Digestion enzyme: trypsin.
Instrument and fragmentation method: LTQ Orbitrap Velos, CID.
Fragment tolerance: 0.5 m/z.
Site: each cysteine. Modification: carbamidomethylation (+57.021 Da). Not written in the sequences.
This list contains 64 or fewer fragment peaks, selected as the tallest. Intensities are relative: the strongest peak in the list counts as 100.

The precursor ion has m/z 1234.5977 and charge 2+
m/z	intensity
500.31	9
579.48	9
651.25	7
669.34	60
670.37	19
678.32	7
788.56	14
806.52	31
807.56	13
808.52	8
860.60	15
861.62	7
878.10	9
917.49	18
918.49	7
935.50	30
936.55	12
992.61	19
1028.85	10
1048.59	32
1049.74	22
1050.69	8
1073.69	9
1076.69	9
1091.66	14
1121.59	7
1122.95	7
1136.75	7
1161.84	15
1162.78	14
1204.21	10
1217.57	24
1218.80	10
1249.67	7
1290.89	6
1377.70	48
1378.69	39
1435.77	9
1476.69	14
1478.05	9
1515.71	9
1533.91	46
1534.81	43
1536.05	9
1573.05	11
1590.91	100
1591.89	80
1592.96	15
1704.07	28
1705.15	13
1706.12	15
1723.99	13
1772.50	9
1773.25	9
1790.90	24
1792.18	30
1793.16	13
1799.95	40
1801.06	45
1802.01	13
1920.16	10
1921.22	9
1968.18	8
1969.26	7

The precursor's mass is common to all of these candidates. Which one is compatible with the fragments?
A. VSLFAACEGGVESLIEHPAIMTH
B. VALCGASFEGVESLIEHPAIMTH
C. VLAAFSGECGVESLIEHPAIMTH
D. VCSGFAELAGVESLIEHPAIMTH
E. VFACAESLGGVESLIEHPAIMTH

VFACAESLGGVESLIEHPAIMTH, listed as E. Matches among the b and y ions: 15 for A, 12 for B, 12 for C, 12 for D and 18 for E.

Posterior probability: 0.99
Peak assignments: {"y15": 1590.91, "y15 iso1": 1591.89, "y6": 669.34, "y12": 1377.70, "y14": 1533.91, "b17 iso1": 1801.06, "y14 iso1": 1534.81, "b17": 1799.95, "y12 iso1": 1378.69, "y9": 1048.59, "y7": 806.52, "y8 or b9": 935.50, "y16": 1704.07, "y17": 1790.90, "y9 iso1": 1049.74, "b10": 992.61, "y6 iso1": 670.37, "b9-H2O or y8-H2O": 917.49, "b8-H2O": 860.60, "y10": 1161.84, "b11": 1091.66, "y7-H2O": 788.56, "y16 iso1": 1705.15, "y7 iso1": 807.56, "y18": 1920.16, "y18 iso1": 1921.22, "b11-H2O": 1073.69, "b19": 1968.18, "b19 iso1": 1969.26, "b8-H2O iso1": 861.62, "b6": 678.32}